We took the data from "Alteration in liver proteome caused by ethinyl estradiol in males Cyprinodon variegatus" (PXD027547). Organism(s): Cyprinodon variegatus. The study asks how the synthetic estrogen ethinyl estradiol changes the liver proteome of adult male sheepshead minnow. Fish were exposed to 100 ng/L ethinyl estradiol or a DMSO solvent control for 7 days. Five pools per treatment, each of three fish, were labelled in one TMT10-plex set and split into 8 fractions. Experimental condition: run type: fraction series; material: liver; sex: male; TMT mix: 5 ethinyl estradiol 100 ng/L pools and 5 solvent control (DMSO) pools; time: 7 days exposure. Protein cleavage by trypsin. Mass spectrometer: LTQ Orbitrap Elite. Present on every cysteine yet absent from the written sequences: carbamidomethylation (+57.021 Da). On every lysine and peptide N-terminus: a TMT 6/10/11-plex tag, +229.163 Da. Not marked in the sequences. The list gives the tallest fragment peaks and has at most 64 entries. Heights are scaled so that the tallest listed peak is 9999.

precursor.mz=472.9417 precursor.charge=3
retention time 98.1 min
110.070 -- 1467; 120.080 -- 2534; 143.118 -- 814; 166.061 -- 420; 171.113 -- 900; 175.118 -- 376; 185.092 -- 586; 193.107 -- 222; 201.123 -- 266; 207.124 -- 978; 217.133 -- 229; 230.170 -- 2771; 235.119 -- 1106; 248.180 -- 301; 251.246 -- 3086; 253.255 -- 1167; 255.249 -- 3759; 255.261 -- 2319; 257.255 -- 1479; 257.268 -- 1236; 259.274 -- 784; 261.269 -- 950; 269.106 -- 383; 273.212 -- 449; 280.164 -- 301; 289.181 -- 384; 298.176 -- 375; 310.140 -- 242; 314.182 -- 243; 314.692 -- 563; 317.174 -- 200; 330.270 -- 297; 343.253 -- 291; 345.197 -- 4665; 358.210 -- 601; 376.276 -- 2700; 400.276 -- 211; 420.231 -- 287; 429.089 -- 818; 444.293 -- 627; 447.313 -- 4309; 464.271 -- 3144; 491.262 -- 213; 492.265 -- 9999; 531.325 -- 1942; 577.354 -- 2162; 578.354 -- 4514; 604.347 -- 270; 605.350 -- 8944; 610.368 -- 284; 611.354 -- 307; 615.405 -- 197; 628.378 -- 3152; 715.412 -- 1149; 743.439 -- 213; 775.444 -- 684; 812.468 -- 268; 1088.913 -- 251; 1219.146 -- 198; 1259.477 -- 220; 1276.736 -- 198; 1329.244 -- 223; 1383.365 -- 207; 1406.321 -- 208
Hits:
1. DFIPHMAK: 0.99
PTMs: only the fixed ones; Calculated mass: 1415.8001 Da; Bonds covered: 7 of 7; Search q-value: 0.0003; Observed mass: 1415.803 Da
Labelled peaks: imm(H) at 110.070, imm(F) at 120.080, PH-CO internal at 207.124, whole tag at 230.170, PH internal at 235.119, HM internal at 269.106, b1 at 345.197, y4(2+) at 358.210, y1 at 376.276, b5(2+) at 420.231, y2 at 447.313, a2 at 464.271, b2 at 492.265, a3 at 577.354, y3 at 578.354, b3 at 605.350, y4 at 715.412, y5 at 812.468